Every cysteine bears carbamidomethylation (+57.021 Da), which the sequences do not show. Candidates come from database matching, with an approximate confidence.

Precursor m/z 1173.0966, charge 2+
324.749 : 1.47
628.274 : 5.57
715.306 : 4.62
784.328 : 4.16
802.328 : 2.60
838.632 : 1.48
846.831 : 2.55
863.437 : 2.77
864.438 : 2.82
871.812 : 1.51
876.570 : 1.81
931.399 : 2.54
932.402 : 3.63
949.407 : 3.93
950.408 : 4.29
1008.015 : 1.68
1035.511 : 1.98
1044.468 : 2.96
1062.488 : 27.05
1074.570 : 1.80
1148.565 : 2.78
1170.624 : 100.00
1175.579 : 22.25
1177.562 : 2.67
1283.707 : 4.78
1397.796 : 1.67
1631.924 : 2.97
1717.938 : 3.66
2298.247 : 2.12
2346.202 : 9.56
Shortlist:
* [+27.9949]-EYLGHSSFLLPPLPNTQFTR (prob. 35%)
Annotation:
863.437 → y7
1170.624 → y10
1283.707 → y11
1717.938 → y15
628.274 → b5
715.306 → b6
802.328 → b7
949.407 → b8
1062.488 → b9
1175.579 → b10
1035.511 → b18^2
784.328 → b7-H2O
931.399 → b8-H2O
1044.468 → b9-H2O
864.438 → y7 isotope
950.408 → b8 isotope

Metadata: The sample material stems from Pseudomonas aeruginosa BWHPSA046. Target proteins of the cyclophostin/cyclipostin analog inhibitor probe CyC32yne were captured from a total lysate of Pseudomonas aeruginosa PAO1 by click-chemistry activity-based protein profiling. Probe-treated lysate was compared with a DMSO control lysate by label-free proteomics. Protein cleavage by trypsin. The measurements were made on Q Exactive Plus. Charge deconvolution was applied to those fragments whose charge was readable.